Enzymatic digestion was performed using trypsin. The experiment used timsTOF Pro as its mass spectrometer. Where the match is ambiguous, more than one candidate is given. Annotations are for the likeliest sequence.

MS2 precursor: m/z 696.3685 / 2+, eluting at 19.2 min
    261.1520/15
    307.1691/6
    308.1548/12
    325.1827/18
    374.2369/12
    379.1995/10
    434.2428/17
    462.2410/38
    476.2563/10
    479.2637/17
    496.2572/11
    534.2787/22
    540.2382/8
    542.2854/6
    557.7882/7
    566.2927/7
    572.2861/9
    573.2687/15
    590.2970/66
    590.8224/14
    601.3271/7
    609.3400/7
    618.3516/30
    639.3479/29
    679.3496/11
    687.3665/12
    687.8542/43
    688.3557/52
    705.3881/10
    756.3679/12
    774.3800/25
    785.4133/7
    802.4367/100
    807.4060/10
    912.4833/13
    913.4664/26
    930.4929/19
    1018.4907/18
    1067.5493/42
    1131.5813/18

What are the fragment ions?
- y_7, 802.4367
- b_5, 590.2970
- y_6-NH3, 688.3557
- parent-NH3^2, 687.8542
- y_9, 1067.5493
- b_4, 462.2410
- y_5, 618.3516
- y_11^2, 639.3479
- y_8-NH3, 913.4664
- b_7, 774.3800
- y_9^2, 534.2787
- y_8, 930.4929
- b_3, 325.1827
- b_10, 1131.5813
- b_9, 1018.4907
- a_4, 434.2428
- b_5-NH3, 573.2687
- y_2, 261.1520
- y_10^2, 590.8224
- y_8-H2O, 912.4833
- y_3, 374.2369
- b_3-NH3, 308.1548
- b_7-H2O, 756.3679
- parent-H2O^2, 687.3665
- internal PLHQ, 476.2563
- y_6, 705.3881
- b_5-H2O, 572.2861
- b_10^2, 566.2927
- b_10-NH3^2, 557.7882
- y_7-NH3, 785.4133
- y_5-NH3, 601.3271
- b_3-H2O, 307.1691

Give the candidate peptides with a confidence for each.
NPLHQPSPFLNK, 0.99